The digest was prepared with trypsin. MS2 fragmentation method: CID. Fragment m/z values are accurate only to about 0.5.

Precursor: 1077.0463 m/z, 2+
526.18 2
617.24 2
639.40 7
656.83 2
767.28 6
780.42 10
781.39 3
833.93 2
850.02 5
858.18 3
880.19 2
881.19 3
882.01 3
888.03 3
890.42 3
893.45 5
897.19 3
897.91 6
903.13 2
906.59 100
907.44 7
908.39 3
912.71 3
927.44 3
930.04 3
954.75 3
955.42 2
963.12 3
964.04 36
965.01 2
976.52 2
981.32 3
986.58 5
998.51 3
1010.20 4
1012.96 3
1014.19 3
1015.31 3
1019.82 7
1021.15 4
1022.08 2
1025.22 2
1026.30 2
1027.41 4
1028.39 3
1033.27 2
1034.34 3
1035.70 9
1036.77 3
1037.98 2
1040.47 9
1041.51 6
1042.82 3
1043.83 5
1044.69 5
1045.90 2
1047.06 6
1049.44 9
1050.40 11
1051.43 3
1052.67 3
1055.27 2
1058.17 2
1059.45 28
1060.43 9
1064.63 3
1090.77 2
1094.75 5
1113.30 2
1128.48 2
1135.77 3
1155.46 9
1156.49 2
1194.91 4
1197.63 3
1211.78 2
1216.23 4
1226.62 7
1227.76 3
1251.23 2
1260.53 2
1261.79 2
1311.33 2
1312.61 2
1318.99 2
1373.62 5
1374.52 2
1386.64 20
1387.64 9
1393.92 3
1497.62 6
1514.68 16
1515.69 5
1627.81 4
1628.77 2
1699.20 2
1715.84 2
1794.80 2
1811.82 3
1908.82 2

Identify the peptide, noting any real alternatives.
1. LLDPSLQC[+57.0215]ADFIYEELVK | 99%

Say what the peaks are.
b5: 526.18
y5: 617.24
b6: 639.40
y6: 780.42
y6 13C: 781.39
y7: 893.45
y15^2+: 906.59
b8: 927.44
y16^2+: 964.04
b9: 998.51
y8: 1040.47
y8 13C: 1041.51
y9: 1155.46
y9 13C: 1156.49
y10: 1226.62
y10 13C: 1227.76
b11: 1260.53
b12: 1373.62
b12 13C: 1374.52
y11: 1386.64
y11 13C: 1387.64
y12-NH3: 1497.62
y12: 1514.68
y12 13C: 1515.69
y13: 1627.81
y13 13C: 1628.77
y15: 1811.82
y16-H2O: 1908.82

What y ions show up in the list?
y5, y6, y7, y8, y9, y10, y11, y12, y13, y15 and y16.

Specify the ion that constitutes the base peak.
Ion: y15^2+. m/z: 906.59. Corresponds to the last 15 residues (PSLQCADFIYEELVK), charge 2+.

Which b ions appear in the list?
b5, b6, b8, b9, b11 and b12.

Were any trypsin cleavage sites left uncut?
Count: 0.